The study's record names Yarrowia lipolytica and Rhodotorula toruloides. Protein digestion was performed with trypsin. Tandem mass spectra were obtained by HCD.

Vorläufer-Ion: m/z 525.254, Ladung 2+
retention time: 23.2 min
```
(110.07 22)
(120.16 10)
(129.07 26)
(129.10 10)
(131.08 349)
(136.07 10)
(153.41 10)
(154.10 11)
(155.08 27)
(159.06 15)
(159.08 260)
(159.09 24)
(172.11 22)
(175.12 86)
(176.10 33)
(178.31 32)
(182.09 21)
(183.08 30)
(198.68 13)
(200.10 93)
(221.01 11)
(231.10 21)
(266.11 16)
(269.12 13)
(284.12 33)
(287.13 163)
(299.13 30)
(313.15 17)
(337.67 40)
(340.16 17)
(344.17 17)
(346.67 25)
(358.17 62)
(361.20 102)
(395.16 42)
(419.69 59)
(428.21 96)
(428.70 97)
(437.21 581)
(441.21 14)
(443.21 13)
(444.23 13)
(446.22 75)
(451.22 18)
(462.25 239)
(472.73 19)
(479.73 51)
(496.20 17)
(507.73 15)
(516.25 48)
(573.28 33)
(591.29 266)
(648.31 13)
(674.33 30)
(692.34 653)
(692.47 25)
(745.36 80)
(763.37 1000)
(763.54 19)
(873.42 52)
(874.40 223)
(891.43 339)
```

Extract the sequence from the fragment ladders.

The neutral mass calculated from the precursor m/z 525.254 and charge 2+ is 1048.493 Da.

Stepping through the y ions from the C-terminus, beginning from water plus a proton (19.018):
y1 175.12: +156.10 = R
y2 361.20: +186.08 = W
y3 462.25: +101.05 = T
y4 591.29: +129.04 = E
y5 692.34: +101.05 = T
y6 763.37: +71.03 = A
y7 891.43: +128.06 = Q
Remaining mass between the last y ion and MH+: 158.07 = possibly A + S, or G + T (order not shown)

b ladder, read from the N-terminal end, beginning with a proton (1.007):
b2 159.08: +158.07 = possibly A + S, or G + T (order not shown)
b3 287.13: +128.05 = Q
b4 358.17: +71.04 = A

So far the sequence reads [158.07 Da]QATETWR, with masses in place of the unread parts.

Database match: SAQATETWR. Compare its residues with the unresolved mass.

158.07 = SA (calculated 158.069)
Whole peptide: calculated 1048.494 Da, measured 1048.493.

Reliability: very high
Interpreted peaks: 175.12: y1 +R, 361.20: y2 +W, 462.25: y3 +T, 591.29: y4 +E, 692.34: y5 +T, 346.67: y5++, 763.37: y6 +A, 891.43: y7 +Q, 446.22: y7++, 159.08: b2 +SA, 287.13: b3 +Q, 358.17: b4 +A, 344.17: y2-NH3, 444.23: y3-H2O, 573.28: y4-H2O, 674.33: y5-H2O, 337.67: y5-H2O++, 745.36: y6-H2O, 873.42: y7-H2O, 874.40: y7-NH3, 437.21: y7-H2O++, 472.73: y8-H2O++, 269.12: b3-H2O, 340.16: b4-H2O, 441.21: b5-H2O, 131.08: a2, 516.25: precursor-H2O++, 172.11: int AQ-CO, 200.10: int AQ, 231.10: int TE, 159.09: immonium W